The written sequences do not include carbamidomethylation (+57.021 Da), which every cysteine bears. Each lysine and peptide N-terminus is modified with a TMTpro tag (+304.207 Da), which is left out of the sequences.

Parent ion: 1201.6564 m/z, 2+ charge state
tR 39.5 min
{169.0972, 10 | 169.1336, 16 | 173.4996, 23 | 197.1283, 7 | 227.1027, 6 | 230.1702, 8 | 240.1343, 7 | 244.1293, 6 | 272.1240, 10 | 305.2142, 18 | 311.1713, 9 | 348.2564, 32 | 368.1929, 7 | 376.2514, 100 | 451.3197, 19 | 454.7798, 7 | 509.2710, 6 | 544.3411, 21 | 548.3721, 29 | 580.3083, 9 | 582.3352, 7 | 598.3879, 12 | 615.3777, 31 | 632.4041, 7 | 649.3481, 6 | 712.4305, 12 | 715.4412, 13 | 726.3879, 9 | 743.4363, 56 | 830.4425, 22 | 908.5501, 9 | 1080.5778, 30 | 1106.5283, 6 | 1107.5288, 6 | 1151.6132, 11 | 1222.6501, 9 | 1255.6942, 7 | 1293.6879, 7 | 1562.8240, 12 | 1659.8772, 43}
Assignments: 582.34 y6+; 726.39 y8+ +GS; 1080.58 y12+; 1151.61 y13+ +A; 1222.65 y14+ +A; 1293.69 y15+ +A; 1562.82 y18+ +PAT; 1659.88 y19+ +P; 830.44 y19++; 376.25 b1+ +A; 544.34 b3+ +PA; 615.38 b4+ +A; 743.44 b5+ +Q; 348.26 a1+; 715.44 a5+; 169.10 int. PA; 240.13 int. PAA; 244.13 int. ATA; 311.17 int. AAAP; 368.19 int. PAAQ; 509.27 int. PPATAA; 305.21 intact tag
Sequence: APAAQPPATAAAPSAVGSPAAAPR, 0.90
Modifications: only the fixed ones
Formula: C99[13C]7H173N29[15N]2O32
Error: -2.3 ppm
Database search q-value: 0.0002
Neutral mass: 2401.298 Da
Residues whose order the peaks leave open: P2-A3, P7-T9, P13-V16, G17-S18, P19-R24

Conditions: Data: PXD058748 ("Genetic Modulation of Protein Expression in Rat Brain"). Source species: Rattus norvegicus. Whole brain lysed in urea, Lys-C and trypsin digestion, 11-plex or 16-plex TMT labelling, offline basic reversed-phase fractionation, acidic LC-MS/MS on Orbitrap Fusion. The sample: material: whole brain. Digestion enzyme: trypsin. How were the spectra acquired? On Orbitrap Fusion, using HCD.